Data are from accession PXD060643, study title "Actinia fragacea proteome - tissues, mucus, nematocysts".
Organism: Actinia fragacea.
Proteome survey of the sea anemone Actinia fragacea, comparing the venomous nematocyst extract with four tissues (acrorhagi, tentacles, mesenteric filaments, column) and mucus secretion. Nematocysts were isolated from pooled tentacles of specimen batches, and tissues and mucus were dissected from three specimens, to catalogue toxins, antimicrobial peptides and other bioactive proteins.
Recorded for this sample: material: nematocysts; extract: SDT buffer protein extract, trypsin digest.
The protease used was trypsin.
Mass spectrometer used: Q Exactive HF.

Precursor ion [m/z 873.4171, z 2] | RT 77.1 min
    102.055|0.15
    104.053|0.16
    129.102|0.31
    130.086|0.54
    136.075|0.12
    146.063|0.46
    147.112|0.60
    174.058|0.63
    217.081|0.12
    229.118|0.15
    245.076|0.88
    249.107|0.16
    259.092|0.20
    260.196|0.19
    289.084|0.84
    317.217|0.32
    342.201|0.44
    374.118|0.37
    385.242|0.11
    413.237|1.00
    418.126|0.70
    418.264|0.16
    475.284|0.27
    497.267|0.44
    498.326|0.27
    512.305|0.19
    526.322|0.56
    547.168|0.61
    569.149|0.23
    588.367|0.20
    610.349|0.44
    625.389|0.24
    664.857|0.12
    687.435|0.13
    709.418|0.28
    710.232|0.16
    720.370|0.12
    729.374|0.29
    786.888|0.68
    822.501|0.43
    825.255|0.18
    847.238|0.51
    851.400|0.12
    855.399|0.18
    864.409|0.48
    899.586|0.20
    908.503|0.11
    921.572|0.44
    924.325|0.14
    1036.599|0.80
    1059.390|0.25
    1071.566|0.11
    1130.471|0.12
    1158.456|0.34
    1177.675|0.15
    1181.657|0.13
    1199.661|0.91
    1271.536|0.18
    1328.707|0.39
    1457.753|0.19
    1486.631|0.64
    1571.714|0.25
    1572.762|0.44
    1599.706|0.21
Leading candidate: MN[Deamidated]EEYDYIVLGTGLK - 95%
PTMs: deamidation on N2
Molecular formula: C78H120N16O27S
Calculated mass: 1744.8230 Da
Explained intensity: 28%
Bond coverage: 7 of 14
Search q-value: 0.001
Neutral mass: 1744.820 Da
Ion assignments: 102.055 -> immonium E, 104.053 -> immonium M, 129.102 -> y1-H2O, 130.086 -> y1-NH3, 136.075 -> immonium Y, 147.112 -> y1, 260.196 -> y2, 317.217 -> y3, 374.118 -> int. N[Deamidated]EE, 418.264 -> y4, 475.284 -> y5, 588.367 -> y6, 687.435 -> y7, 864.409 -> precursor-H2O++, 1059.390 -> b8, 1130.471 -> a9, 1158.456 -> b9, 1271.536 -> b10, 1486.631 -> b13, 1571.714 -> a14, 1599.706 -> b14